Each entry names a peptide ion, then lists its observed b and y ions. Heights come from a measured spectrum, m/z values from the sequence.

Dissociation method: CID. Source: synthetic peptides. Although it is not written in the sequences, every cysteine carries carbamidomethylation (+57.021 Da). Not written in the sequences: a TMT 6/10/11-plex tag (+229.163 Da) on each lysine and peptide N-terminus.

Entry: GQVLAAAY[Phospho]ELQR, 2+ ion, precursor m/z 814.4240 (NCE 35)
#1 287.192(12%) (b1)
#2 303.178(7%) (y2)
#3 415.250(54%) (b2)
#4 416.262(28%) (y3)
#5 514.319(66%) (b3)
#6 545.304(8%) (y4)
#7 557.768(2%) (y9^2)
#8 627.403(93%) (b4)
#9 671.332(1%) (y11^2)
#10 698.440(88%) (b5)
#11 769.477(68%) (b6)
#12 788.334(21%) (y5)
#13 840.514(40%) (b7)
#14 859.371(44%) (y6)
#15 930.408(82%) (y7)
#16 1001.445(100%) (y8)
#17 1083.544(15%) (b8)
#18 1114.529(86%) (y9)
#19 1212.586(42%) (b9)
#20 1213.598(38%) (y10)
#21 1325.670(26%) (b10)
#22 1453.729(32%) (b11)

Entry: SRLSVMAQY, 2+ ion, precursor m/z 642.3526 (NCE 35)
#1 310.140(3%) (y2)
#2 337.213(2%) (b4^2)
#3 381.177(1%) (y3)
#4 386.748(4%) (b5^2)
#5 452.268(21%) (b6^2)
#6 473.303(2%) (b2)
#7 487.786(30%) (b7^2)
#8 551.816(100%) (b8^2)
#9 586.387(2%) (b3)
#10 611.286(2%) (y5)
#11 673.419(2%) (b4)
#12 772.488(8%) (b5)
#13 903.528(16%) (b6)
#14 967.503(1%) (y8)
#15 974.565(26%) (b7)
#16 1102.624(6%) (b8)

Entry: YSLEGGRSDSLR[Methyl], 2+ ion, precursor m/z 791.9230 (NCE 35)
#1 302.219(2%) (y2)
#2 389.251(59%) (y3)
#3 393.234(9%) (b1)
#4 431.230(3%) (y8^2)
#5 480.266(7%) (b2)
#6 496.772(2%) (b7^2)
#7 504.278(4%) (y4)
#8 591.310(8%) (y5)
#9 593.350(8%) (b3)
#10 595.810(3%) (y11^2)
#11 597.801(22%) (b9^2)
#12 641.317(3%) (b10^2)
#13 697.859(11%) (b11^2)
#14 722.392(44%) (b4)
#15 747.411(7%) (y6)
#16 779.414(3%) (b5)
#17 804.432(1%) (y7)
#18 836.435(3%) (b6)
#19 861.454(24%) (y8)
#20 990.496(4%) (y9)
#21 992.536(6%) (b7)
#22 1079.568(3%) (b8)
#23 1103.580(1%) (y10)
#24 1190.612(2%) (y11)
#25 1194.595(100%) (b9)
#26 1281.627(4%) (b10)
#27 1394.711(15%) (b11)

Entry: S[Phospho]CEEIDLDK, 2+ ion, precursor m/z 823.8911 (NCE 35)
#1 360.210(1%) (y4^2)
#2 376.276(100%) (y1)
#3 397.169(12%) (b1)
#4 491.303(13%) (y2)
#5 545.795(3%) (y7^2)
#6 557.199(3%) (b2)
#7 604.387(100%) (y3)
#8 625.810(1%) (y8^2)
#9 686.242(17%) (b3)
#10 719.414(40%) (y4)
#11 815.284(27%) (b4)
#12 832.498(20%) (y5)
#13 928.368(21%) (b5)
#14 961.540(18%) (y6)
#15 1043.395(58%) (b6)
#16 1090.583(8%) (y7)
#17 1156.479(13%) (b7)
#18 1250.614(27%) (y8)
#19 1271.506(57%) (b8)

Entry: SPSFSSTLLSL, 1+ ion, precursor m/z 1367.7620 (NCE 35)
#1 501.287(3%) (b3)
#2 648.355(8%) (b4)
#3 720.414(4%) (y7)
#4 735.387(8%) (b5)
#5 822.419(9%) (b6)
#6 923.467(24%) (b7)
#7 1036.551(60%) (b8)
#8 1051.567(66%) (y10)
#9 1149.635(100%) (b9)
#10 1236.667(53%) (b10)

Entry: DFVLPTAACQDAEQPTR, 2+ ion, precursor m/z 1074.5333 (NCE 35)
#1 345.197(11%) (b1)
#2 373.219(2%) (y3)
#3 492.266(23%) (b2)
#4 501.278(8%) (y4)
#5 591.334(43%) (b3)
#6 701.358(26%) (y6)
#7 704.418(50%) (b4)
#8 722.828(1%) (y13^2)
#9 801.471(1%) (b5)
#10 816.385(2%) (y7)
#11 902.518(3%) (b6)
#12 944.443(2%) (y8)
#13 973.556(6%) (b7)
#14 1044.593(5%) (b8)
#15 1104.474(5%) (y9)
#16 1175.511(9%) (y10)
#17 1204.623(1%) (b9)
#18 1246.548(6%) (y11)
#19 1332.682(1%) (b10)
#20 1347.596(4%) (y12)
#21 1444.649(100%) (y13)
#22 1447.709(21%) (b11)
#23 1518.746(2%) (b12)
#24 1557.733(27%) (y14)
#25 1647.789(7%) (b13)
#26 1656.801(6%) (y15)
#27 1775.847(5%) (b14)
#28 1803.869(8%) (y16)

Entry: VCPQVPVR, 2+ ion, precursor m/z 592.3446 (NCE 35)
#1 175.119(6%) (y1)
#2 329.239(36%) (b1)
#3 371.240(18%) (y3)
#4 428.229(2%) (y7^2)
#5 470.309(7%) (y4)
#6 489.269(49%) (b2)
#7 598.367(3%) (y5)
#8 695.420(61%) (y6)
#9 714.381(45%) (b4)
#10 813.449(91%) (b5)
#11 855.451(100%) (y7)
#12 910.502(3%) (b6)
#13 1009.570(31%) (b7)

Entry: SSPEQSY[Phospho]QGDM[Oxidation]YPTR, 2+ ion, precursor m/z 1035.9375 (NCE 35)
#1 317.202(5%) (b1)
#2 373.219(18%) (y3)
#3 404.234(21%) (b2)
#4 501.287(6%) (b3)
#5 536.283(13%) (y4)
#6 630.330(27%) (b4)
#7 683.318(76%) (y5)
#8 758.388(19%) (b5)
#9 785.798(1%) (y12^2)
#10 798.345(3%) (y6)
#11 834.324(3%) (y13^2)
#12 845.420(7%) (b6)
#13 855.367(8%) (y7)
#14 877.840(2%) (y14^2)
#15 983.425(14%) (y8)
#16 1088.450(4%) (b7)
#17 1216.508(12%) (b8)
#18 1226.455(5%) (y9)
#19 1273.530(7%) (b9)
#20 1313.487(9%) (y10)
#21 1388.557(100%) (b10)
#22 1535.592(6%) (b11)
#23 1570.588(4%) (y12)
#24 1667.641(23%) (y13)
#25 1698.656(13%) (b12)
#26 1754.673(6%) (y14)
#27 1896.756(1%) (b14)

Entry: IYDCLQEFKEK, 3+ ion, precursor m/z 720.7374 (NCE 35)
#1 343.254(21%) (b1)
#2 376.276(22%) (y1)
#3 431.792(7%) (y3^2)
#4 505.318(50%) (y2)
#5 506.318(14%) (b2)
#6 569.847(14%) (y5^2)
#7 621.345(75%) (b3)
#8 633.877(8%) (y6^2)
#9 690.419(31%) (y7^2)
#10 770.434(80%) (y8^2)
#11 781.375(15%) (b4)
#12 828.447(27%) (b9^2)
#13 862.576(11%) (y3)
#14 892.968(28%) (b10^2)
#15 894.459(17%) (b5)
#16 909.479(100%) (y10^2)
#17 1009.645(11%) (y4)
#18 1022.518(9%) (b6)
#19 1138.687(8%) (y5)
#20 1151.560(17%) (b7)
#21 1266.746(5%) (y6)
#22 1298.629(3%) (b8)

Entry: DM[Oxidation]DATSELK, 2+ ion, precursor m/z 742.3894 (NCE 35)
#1 345.197(15%) (b1)
#2 376.276(20%) (y1)
#3 489.360(38%) (y2)
#4 492.233(2%) (b2)
#5 607.260(56%) (b3)
#6 618.402(9%) (y3)
#7 678.297(8%) (b4)
#8 705.434(16%) (y4)
#9 779.344(5%) (b5)
#10 806.482(14%) (y5)
#11 866.376(4%) (b6)
#12 877.519(100%) (y6)
#13 992.546(8%) (y7)
#14 995.419(19%) (b7)
#15 1108.503(14%) (b8)
#16 1139.582(9%) (y8)

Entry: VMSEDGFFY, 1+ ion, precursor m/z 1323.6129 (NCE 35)
#1 460.279(9%) (b2)
#2 547.311(7%) (b3)
#3 648.266(4%) (y5)
#4 676.354(15%) (b4)
#5 791.381(100%) (b5)
#6 848.402(28%) (b6)
#7 995.471(86%) (b7)
#8 1142.539(78%) (b8)